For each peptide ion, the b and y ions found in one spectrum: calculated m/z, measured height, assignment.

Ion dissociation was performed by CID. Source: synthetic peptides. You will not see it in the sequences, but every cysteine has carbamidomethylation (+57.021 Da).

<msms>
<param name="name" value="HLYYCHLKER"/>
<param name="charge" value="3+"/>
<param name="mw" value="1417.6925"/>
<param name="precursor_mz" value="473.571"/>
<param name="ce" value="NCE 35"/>
<Mz>152.584 175.119 216.632 251.150 273.174 304.162 341.703 369.157 414.214 421.719 432.257 437.687 494.229 503.250 545.341 558.276 577.277 584.782 622.798 641.324 682.399 737.308 842.430 874.366 987.451 1005.493 1168.557</Mz>
<y>1 6 1 29 1 5 7 1 4 7 25 23 5 16 22 2 5 100 7 89 10 11 5 3 1 2 1</y>
<label>"y2++" "y1" "y3++" "b2" "y4++" "y2" "y5++" "b5++" "b3" "y6++" "y3" "b6++" "b7++" "y7++" "y4" "b8++" "b4" "y8++" "b9++" "y9++" "y5" "b5" "y6" "b6" "b7" "y7" "y8"</label>
</msms>

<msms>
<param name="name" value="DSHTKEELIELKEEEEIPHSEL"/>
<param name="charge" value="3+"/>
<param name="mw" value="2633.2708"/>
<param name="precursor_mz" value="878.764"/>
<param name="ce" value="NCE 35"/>
<Mz>285.138 340.125 348.177 348.190 414.180 441.173 470.722 477.232 485.235 527.264 569.268 582.288 591.786 606.275 648.328 670.322 695.372 698.310 712.375 726.864 776.896 791.386 824.415 827.353 847.928 904.470 905.939 940.437 953.457 968.991 970.460 1027.002 1033.512 1053.521 1075.529 1082.500 1097.560 1144.058 1148.084 1182.564 1187.574 1211.543 1216.613 1295.648 1339.638 1423.743 1452.722 1552.785 1581.764 1807.932</Mz>
<y>1 2 1 1 1 2 1 1 7 2 3 60 4 1 8 5 20 2 6 7 13 3 15 6 2 2 11 8 6 2 31 100 5 15 4 9 7 10 10 12 2 15 1 10 3 1 1 1 1 1</y>
<label>"b5++" "b3" "y3" "y6++" "b7++" "b4" "b8++" "y8++" "y4" "b9++" "b5" "y5" "b10++" "y10++" "b11++" "y11++" "y6" "b6" "b12++" "y12++" "b13++" "y13++" "y7" "b7" "y14++" "y15++" "b15++" "b8" "y8" "y16++" "b16++" "b17++" "y17++" "b9" "b18++" "y9" "y18++" "b19++" "y19++" "b10" "b20++" "y10" "y20++" "b11" "y11" "b12" "y12" "b13" "y13" "y15"</label>
</msms>

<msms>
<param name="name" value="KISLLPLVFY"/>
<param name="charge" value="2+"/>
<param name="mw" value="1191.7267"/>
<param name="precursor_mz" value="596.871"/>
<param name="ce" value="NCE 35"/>
<Mz>182.081 242.186 329.150 329.218 383.265 428.218 432.799 442.302 506.334 555.386 638.355 652.439 751.439 765.523 864.523 864.592 951.555 1011.660 1064.639</Mz>
<y>13 1 72 72 1 6 2 70 41 53 49 1 52 13 100 100 3 59 1</y>
<label>"y1" "b2" "y2" "b3" "b7++" "y3" "b8++" "b4" "b9++" "b5" "y5" "b6" "y6" "b7" "y7" "b8" "y8" "b9" "y9"</label>
</msms>